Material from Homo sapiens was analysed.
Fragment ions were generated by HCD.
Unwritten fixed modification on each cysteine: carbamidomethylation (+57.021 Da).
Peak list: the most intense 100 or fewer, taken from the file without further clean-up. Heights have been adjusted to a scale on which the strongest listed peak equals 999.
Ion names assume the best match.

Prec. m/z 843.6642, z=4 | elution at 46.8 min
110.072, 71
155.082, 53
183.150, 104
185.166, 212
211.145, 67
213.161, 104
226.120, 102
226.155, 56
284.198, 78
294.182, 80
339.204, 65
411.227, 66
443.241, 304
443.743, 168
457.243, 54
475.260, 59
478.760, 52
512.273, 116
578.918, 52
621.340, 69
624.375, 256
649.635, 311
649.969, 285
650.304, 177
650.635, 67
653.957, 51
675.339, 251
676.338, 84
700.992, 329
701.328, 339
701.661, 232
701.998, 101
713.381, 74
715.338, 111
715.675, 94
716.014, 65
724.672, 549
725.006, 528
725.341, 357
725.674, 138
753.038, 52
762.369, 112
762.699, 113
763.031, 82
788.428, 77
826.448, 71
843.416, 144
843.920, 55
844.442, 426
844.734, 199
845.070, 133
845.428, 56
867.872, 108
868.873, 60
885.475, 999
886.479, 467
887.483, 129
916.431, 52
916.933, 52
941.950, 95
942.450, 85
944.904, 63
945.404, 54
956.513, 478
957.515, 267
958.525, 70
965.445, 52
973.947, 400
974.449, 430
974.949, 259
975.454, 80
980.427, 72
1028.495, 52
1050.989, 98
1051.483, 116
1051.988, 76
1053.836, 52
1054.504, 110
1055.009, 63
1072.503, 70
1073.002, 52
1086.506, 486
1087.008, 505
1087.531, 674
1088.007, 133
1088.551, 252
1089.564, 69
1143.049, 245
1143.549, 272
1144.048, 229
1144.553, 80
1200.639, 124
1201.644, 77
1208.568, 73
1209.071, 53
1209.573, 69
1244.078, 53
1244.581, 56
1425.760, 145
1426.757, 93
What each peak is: immonium H (110.072), int PG (155.082), int PI-CO (183.150), a2 (185.166), int PI (211.145), b2 (213.161), int PGA (226.120), b3 (284.198), int PGAL (339.204), y3 (411.227), y7^2+ (443.241), y7^2+ 13C (443.743), int PIYT (475.260), y8^2+ (478.760), y4 (512.273), b6 (621.340), b18^3+ (649.635), b18^3+ 13C (649.969), b18^3+ 13C2 (650.304), b18^3+ 13C3 (650.635), y5 (675.339), y5 13C (676.338), b20^3+ (700.992), b20^3+ 13C (701.328), b20^3+ 13C2 (701.661), b20^3+ 13C3 (701.998), y13^2+ (713.381), b21^3+ (724.672), b21^3+ 13C (725.006), b21^3+ 13C2 (725.341), b21^3+ 13C3 (725.674), b22^3+ (762.369), b22^3+ 13C (762.699), b22^3+ 13C2 (763.031), y6 (788.428), y7 (885.475), y7 13C (886.479), y7 13C2 (887.483), b17^2+ (916.431), b17^2+ 13C (916.933), y8 (956.513), y8 13C (957.515), y8 13C2 (958.525), b18^2+ (973.947), b18^2+ 13C (974.449), b18^2+ 13C2 (974.949), b18^2+ 13C3 (975.454), b20^2+ (1050.989), b20^2+ 13C (1051.483), b20^2+ 13C2 (1051.988), y29^3+ (1053.836), b21^2+ (1086.506), b21^2+ 13C (1087.008), y20-H2O^2+ (1087.531), b22^2+ (1143.049), b22^2+ 13C (1143.549), b22^2+ 13C2 (1144.048), b22^2+ 13C3 (1144.553), y10 (1200.639), y10 13C (1201.644), b23^2+ (1208.568), b23^2+ 13C (1209.071), b23^2+ 13C2 (1209.573), b24^2+ (1244.078), b24^2+ 13C (1244.581), y13 (1425.760), y13 13C (1426.757)
ID: LVAAHEFGHAM(+15.99)GLEHSQDPGALMAPIYTYTK
ID confidence: very high
PTMs: oxidation on M11 | Monoisotopic mass: 3370.6115 Da | Protein: 72 kDa type IV collagenase (MMP2, P08253) | Position in protein: 399-429 | Taxon: Homo sapiens